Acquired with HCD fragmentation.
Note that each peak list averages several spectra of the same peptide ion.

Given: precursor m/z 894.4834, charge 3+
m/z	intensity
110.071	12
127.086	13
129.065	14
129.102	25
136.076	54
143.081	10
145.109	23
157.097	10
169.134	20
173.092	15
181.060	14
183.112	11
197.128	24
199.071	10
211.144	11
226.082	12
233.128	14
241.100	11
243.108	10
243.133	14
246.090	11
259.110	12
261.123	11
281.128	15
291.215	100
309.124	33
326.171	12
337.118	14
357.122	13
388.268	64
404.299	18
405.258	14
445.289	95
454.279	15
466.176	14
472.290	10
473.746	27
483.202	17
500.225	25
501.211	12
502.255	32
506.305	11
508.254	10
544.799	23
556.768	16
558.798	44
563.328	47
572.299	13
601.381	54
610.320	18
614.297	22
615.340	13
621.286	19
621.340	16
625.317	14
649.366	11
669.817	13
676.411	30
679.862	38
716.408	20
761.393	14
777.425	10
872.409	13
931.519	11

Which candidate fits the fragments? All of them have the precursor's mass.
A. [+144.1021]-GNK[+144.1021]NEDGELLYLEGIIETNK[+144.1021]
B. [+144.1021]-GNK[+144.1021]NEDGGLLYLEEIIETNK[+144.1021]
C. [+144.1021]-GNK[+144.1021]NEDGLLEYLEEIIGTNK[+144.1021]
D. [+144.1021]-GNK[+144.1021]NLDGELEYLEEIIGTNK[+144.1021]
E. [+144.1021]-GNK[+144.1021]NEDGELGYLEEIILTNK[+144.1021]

C, i.e. [+144.1021]-GNK[+144.1021]NEDGLLEYLEEIIGTNK[+144.1021]. Series b and y, matched ions: 7 for A, 5 for B, 11 for C, 9 for D and 5 for E.

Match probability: 99%
Peak assignments: immonium Y = 136.076 | whole tag = 145.109 | y1 = 291.215 | y2 = 405.258 | b6^2 = 473.746 | b7^2 = 502.255 | y3 = 506.305 | b8^2 = 558.798 | y4 = 563.328 | b9^2 = 615.340 | y5 = 676.411 | b10^2 = 679.862 | b11^2 = 761.393